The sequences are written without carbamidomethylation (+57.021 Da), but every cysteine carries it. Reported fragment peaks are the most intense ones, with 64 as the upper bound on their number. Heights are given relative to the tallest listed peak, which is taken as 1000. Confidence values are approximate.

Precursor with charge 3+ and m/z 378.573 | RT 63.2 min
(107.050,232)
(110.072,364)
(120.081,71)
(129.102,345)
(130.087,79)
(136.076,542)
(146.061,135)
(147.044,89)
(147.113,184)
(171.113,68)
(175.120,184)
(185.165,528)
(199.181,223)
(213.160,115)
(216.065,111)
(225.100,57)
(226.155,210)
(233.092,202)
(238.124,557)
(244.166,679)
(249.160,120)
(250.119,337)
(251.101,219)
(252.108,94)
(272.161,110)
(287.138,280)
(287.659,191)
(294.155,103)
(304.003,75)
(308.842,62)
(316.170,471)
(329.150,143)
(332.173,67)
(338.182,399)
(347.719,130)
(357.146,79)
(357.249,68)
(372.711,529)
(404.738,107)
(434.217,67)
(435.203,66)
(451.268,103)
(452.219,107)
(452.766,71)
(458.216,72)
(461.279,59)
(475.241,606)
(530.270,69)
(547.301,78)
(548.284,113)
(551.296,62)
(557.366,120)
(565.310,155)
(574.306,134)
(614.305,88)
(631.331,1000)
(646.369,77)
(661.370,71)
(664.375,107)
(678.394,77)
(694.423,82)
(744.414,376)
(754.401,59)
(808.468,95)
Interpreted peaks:
- y1, 147.113
- y2, 244.166
- y3, 357.249
- y5, 557.366
- y6, 694.423
- y6^2+, 347.719
- y7, 808.468
- y7^2+, 404.738
- y8^2+, 461.279
- b2, 213.160
- b6, 664.375
- y1-H2O, 129.102
- y1-NH3, 130.087
- y2-H2O, 226.155
- y8-NH3^2+, 452.766
- b6-H2O, 646.369
- a2, 185.165
- internal-HSIL, 451.268
- imm H, 110.072
Interpretation: IVLNHSILPK
Confidence: secure, 99%
Mods: none
Share of listed intensity explained: 28%
Cleavages seen: 8 of 9
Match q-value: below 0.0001
Protein: Polyribonucleotide nucleotidyltransferase (pnp, A0AAI8MHJ3)
Measured neutral mass: 1132.697 Da
Probable co-eluting peptide: NYLLGVHYR, 3+, precursor 378.87. Ions: y1 175.120, y2 338.182, y3 475.241, y4 574.306, y5 631.331, y6 744.414

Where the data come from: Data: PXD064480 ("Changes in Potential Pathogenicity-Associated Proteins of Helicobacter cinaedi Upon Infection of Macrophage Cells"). Species sampled: Helicobacter cinaedi CCUG 18818 = ATCC BAA-847. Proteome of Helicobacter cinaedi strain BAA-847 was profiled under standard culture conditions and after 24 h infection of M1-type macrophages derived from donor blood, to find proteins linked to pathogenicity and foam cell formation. Experimental condition: strain: ATCC BAA-847. enzyme=trypsin. The instrument was Q Exactive HF.